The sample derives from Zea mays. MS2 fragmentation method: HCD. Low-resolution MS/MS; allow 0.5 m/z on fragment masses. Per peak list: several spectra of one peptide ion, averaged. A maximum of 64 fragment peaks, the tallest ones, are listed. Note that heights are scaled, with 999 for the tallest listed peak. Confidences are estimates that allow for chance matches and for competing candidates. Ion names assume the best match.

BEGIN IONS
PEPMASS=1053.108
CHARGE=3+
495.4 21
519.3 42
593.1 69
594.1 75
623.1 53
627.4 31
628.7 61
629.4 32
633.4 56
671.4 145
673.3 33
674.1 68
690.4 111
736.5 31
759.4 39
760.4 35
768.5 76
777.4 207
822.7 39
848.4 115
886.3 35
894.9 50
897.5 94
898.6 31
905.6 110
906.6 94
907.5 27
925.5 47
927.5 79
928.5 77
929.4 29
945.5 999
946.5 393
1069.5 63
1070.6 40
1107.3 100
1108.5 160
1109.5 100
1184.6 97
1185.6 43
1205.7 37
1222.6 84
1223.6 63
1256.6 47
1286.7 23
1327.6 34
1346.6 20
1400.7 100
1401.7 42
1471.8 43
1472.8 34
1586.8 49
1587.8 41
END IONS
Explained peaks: y(9) at 945.5, y(9) isotope at 946.5, y(7) at 777.4, y(10) at 1108.5, y(8) at 848.4, y(6) at 690.4, y(25)-H2O+++ at 905.6, b(14) at 1400.7, b(21)++ at 1107.3, y(10) isotope at 1109.5, b(12) at 1184.6, b(9) at 897.5, y(11) at 1222.6, y(9)-H2O at 927.5, b(8) at 768.5, y(11) isotope at 1223.6, b(11) at 1069.5, y(5) at 633.4, b(18)++ at 894.9, b(16) at 1586.8, b(12) isotope at 1185.6, b(15) at 1471.8, b(14) isotope at 1401.7, y(4) at 519.3, b(16) isotope at 1587.8, b(11) isotope at 1070.6, y(7)-H2O at 759.4, b(15) isotope at 1472.8, y(6)-NH3 at 673.3, b(9) isotope at 898.6, b(15)++ at 736.5
Hits:
1) GSPAIRGEEGDDTDADSDFNYPASGNEDQK	99%